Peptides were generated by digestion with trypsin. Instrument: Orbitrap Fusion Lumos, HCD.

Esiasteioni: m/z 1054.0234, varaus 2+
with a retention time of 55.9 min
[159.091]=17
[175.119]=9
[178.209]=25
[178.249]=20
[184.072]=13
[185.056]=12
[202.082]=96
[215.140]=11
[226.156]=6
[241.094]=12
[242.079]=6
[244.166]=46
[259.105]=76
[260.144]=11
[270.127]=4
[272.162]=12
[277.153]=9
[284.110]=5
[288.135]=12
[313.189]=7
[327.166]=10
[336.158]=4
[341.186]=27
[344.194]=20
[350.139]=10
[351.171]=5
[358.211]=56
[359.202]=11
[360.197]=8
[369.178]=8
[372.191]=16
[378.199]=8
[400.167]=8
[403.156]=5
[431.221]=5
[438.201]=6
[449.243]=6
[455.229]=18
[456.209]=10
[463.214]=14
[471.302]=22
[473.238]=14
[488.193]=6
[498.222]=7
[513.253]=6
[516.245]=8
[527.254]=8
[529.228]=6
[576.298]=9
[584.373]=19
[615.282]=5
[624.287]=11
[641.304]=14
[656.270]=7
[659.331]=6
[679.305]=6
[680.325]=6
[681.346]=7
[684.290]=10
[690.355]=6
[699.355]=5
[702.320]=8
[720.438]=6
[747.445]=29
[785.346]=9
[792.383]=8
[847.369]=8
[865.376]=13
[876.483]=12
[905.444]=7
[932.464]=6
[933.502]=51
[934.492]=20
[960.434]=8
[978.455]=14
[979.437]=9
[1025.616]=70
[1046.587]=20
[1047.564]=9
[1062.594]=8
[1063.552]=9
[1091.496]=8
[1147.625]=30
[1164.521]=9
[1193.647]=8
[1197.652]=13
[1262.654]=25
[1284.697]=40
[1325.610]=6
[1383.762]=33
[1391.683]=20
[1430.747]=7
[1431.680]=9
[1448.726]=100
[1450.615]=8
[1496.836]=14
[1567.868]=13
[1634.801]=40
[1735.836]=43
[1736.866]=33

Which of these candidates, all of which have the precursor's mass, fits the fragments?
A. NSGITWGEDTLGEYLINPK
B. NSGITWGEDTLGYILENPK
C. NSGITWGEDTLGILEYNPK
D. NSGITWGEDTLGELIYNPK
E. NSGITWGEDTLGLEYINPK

The answer is A.

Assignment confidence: very high, 99%
Fragment annotation:
imm(W)	159.091
b2-H2O	184.072
b2-NH3	185.056
b2	202.082
internal IT	215.140
y2-H2O	226.156
b3-H2O	241.094
b3-NH3	242.079
y2	244.166
b3	259.105
internal GIT	272.162
internal YL	277.153
internal TW	288.135
y3-NH3	341.186
a4	344.194
y3	358.211
b4	372.191
b5-H2O	455.229
b5-NH3	456.209
y4	471.302
b5	473.238
y5	584.373
b6-H2O	641.304
y6	747.445
y7	876.483
y8	933.502
y9	1046.587
y10	1147.625
y11	1262.654
y12	1391.683
y13-NH3	1431.680
y13	1448.726
y14	1634.801
y15	1735.836